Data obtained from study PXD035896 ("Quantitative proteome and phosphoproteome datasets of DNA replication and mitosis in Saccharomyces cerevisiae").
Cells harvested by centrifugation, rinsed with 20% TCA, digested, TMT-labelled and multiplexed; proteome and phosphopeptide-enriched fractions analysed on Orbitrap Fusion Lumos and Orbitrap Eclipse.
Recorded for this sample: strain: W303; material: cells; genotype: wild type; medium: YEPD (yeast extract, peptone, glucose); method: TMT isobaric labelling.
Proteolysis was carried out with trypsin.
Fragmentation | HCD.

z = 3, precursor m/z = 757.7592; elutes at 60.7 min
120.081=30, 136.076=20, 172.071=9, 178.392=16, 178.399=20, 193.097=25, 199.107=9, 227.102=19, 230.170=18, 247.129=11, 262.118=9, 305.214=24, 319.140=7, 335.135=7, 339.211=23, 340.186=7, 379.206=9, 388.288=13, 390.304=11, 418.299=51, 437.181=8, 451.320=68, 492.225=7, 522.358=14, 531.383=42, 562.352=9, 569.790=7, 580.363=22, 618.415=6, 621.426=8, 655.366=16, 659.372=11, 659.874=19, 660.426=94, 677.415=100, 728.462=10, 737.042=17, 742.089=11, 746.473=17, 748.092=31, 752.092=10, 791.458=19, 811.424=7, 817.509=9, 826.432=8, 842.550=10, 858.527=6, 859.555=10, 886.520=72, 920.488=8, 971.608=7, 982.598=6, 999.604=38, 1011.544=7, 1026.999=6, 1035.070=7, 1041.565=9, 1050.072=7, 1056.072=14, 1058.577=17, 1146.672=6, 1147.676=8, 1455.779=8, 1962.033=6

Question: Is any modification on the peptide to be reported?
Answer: Yes. The peptide carries the following: a TMTpro tag on the N-terminus and a TMTpro tag on K14.

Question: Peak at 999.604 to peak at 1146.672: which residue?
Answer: The step is 147.068; phenylalanine (F) has residue mass 147.068 and matches it.

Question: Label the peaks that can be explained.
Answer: 451.32 -> y1 | 580.36 -> y2 | 677.42 -> y3 | 339.21 -> y3++ | 791.46 -> y4 | 1011.54 -> y6 | 418.30 -> b1 | 531.38 -> b2 | 660.43 -> b3 | 886.52 -> b5 | 999.60 -> b6 | 1146.67 -> b7 | 562.35 -> y2-H2O | 390.30 -> a1 | 858.53 -> a5 | 971.61 -> a6 | 172.07 -> internal NG | 199.11 -> internal EP-CO | 227.10 -> internal EP | 262.12 -> internal FN | 319.14 -> internal FNG | 335.14 -> internal NGY | 340.19 -> internal IEP | 120.08 -> F immonium | 136.08 -> Y immonium | 305.21 -> tag ion | 1147.68 -> b7 13C

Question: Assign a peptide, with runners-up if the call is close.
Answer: (+304.21)-LIEPELFNGYNPEK(+304.21)
Reliability: probable